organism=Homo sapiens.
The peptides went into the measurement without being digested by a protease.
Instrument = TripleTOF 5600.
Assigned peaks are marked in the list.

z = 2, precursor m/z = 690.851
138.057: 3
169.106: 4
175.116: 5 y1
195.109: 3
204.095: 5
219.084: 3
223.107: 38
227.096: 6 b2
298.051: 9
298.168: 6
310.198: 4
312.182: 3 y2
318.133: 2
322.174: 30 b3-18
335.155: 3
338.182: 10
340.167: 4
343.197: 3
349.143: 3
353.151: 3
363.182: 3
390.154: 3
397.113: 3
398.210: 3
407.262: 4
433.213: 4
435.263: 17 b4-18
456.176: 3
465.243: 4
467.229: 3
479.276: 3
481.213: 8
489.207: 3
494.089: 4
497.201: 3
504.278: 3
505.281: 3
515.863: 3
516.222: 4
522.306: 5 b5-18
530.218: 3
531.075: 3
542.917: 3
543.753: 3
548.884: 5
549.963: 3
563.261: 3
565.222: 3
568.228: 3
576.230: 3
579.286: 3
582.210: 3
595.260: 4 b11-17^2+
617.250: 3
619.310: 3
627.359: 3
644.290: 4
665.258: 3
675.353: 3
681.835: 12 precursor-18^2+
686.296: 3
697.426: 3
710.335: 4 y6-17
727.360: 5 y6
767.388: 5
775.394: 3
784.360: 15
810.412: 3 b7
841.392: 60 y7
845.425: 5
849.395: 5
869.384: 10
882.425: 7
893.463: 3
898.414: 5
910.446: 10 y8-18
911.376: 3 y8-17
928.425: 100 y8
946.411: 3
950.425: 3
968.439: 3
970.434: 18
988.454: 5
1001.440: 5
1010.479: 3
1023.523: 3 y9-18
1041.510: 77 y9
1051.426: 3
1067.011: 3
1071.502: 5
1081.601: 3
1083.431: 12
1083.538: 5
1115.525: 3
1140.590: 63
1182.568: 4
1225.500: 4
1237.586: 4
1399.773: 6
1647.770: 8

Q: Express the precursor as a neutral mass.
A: Evaluating 2 × (m/z − 1.00728) gives 1379.687 Da.

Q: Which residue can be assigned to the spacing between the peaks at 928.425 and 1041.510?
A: The gap is 113.085, which matches leucine or isoleucine (L/I), residue mass 113.084.

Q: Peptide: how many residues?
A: The peptide is 12 residues long.

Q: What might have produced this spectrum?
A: EPILSNRSGDHR
Confidence: high, 90%

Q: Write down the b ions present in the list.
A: b2 and b7.

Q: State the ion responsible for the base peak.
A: That's y8 at m/z 928.425, in other words the last 8 residues (SNRSGDHR), charge 1+.

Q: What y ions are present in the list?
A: y1, y2, y6, y7, y8 and y9.

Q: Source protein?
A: Phosphatidylethanolamine-binding protein 1 (PEBP1, P30086), residues 135 to 146.